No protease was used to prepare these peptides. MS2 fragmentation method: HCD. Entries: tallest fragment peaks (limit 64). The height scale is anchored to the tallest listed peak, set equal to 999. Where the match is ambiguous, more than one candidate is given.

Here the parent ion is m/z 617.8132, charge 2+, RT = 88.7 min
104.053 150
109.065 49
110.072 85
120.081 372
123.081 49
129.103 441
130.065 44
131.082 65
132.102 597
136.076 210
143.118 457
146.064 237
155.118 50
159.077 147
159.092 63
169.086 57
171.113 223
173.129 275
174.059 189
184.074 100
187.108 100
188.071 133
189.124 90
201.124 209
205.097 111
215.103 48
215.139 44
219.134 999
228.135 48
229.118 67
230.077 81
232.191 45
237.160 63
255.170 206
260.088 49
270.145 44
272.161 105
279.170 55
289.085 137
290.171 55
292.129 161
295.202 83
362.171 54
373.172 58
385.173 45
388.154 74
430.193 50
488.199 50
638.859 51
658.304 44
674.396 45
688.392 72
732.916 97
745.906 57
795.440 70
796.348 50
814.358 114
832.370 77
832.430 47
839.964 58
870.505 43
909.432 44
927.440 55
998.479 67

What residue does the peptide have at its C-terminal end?
L/I (leucine or isoleucine).

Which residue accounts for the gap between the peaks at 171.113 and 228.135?
The two peaks differ by 57.022; this matches glycine (G), residue mass 57.021.

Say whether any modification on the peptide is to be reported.
None to report.

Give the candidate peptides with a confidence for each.
GLGSDLDSSLASL
Confidence: 99%

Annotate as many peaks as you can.
y2: 219.134
y1: 132.102
a2: 143.118
b2: 171.113
y2-H2O: 201.124
b9-H2O: 814.358
y3-H2O: 272.161
b9: 832.370
b11-H2O: 998.479
int. LGSD: 373.172
y3: 290.171
b10-H2O: 927.440
b5: 430.193
int. GSD: 260.088
b3: 228.135
b7: 658.304

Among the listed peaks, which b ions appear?
b2, b3, b5, b7 and b9.

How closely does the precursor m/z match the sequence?
The calculated m/z is 617.8117, so the error is +2.4 ppm.

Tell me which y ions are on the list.
y1, y2 and y3.